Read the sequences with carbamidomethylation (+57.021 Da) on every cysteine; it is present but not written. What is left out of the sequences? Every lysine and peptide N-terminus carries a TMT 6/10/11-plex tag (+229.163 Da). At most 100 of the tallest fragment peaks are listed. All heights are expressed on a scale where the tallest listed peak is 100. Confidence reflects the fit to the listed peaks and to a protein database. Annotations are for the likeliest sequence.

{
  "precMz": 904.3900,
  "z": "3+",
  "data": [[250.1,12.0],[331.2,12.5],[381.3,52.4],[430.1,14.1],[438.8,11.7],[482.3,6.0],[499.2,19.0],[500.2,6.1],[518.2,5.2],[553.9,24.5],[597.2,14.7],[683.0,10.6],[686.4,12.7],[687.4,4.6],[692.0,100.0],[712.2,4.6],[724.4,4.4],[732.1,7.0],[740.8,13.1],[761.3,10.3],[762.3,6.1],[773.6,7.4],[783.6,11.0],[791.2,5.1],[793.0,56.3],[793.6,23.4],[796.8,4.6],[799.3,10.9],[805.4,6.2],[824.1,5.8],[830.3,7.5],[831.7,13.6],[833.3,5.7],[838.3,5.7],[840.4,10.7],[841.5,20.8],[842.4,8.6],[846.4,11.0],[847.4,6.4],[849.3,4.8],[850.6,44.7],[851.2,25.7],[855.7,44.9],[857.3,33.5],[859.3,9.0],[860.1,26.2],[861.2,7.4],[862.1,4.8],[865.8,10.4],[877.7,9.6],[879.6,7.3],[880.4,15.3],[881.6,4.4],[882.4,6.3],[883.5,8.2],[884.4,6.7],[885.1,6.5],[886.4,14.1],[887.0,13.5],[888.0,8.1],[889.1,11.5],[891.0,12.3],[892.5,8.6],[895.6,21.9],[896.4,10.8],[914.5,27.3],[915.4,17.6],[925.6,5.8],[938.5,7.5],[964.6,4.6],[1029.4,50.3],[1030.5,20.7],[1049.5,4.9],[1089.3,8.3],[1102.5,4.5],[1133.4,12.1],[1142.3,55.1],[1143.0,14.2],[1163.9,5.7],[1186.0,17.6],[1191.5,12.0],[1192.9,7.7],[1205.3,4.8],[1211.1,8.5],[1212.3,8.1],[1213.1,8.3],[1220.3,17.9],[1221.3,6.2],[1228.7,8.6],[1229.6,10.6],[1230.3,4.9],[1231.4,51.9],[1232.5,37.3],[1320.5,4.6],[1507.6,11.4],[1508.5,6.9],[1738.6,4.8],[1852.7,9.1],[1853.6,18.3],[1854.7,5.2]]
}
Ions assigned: {"y4": 597.2, "y5 +D": 712.2, "y6 +F": 859.3, "y6++": 430.1, "y11++": 740.8, "y18++": 1142.3, "b1 +T": 331.2, "b4 +PEE": 686.4, "b5 +L": 799.3, "b6 +D": 914.5, "b7 +D": 1029.4, "b9 +SD": 1231.4, "b11 +FE": 1507.6, "b14 +TED": 1852.7, "b18++": 1186.0, "y4-H3PO4": 499.2, "y6-H3PO4": 761.3, "y6-H3PO4++": 381.3, "y7-H3PO4++": 438.8, "y9-H3PO4++": 553.9, "y11-H3PO4++": 692.0, "y13-H3PO4++": 793.0, "y14-H3PO4++": 850.6, "y16-H3PO4++": 964.6, "y18-H2O++": 1133.4, "b19-H3PO4++": 1220.3, "a6": 886.4, "y4-H3PO4++ or y3++": 250.1, "y4-H3PO4 iso1": 500.2, "b4 iso1": 687.4, "y6-H3PO4 iso1": 762.3, "b6 iso1": 915.4, "b7 iso1": 1030.5, "b9 iso1": 1232.5, "b11 iso1": 1508.5}
Top candidate: TPEELDDSDFETEDFDVRS[Phospho]R
Certainty: 99%
Mods: phosphorylation on S19
Error: -0.2 ppm
Backbone bonds with an ion: 12 of 19
Neutral mass: 2710.148 Da
Order taken from the database: S8-D9, F10-E11, T12-D14, V17-R18, S19-R20

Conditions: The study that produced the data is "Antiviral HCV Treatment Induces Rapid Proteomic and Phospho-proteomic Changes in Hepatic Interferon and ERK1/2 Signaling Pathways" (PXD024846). Sample origin: Homo sapiens. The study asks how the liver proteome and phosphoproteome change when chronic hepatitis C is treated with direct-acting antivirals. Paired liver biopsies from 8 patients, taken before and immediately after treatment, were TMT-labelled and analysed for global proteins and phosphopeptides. Sample conditions: material: liver biopsy; clinical group: chronic hepatitis C virus infection; treatment: before and after direct-acting antiviral therapy mixed in TMT plex. The experiment used Orbitrap Fusion as its mass spectrometer. Fragments were measured at unit resolution, so match them within 0.5 m/z.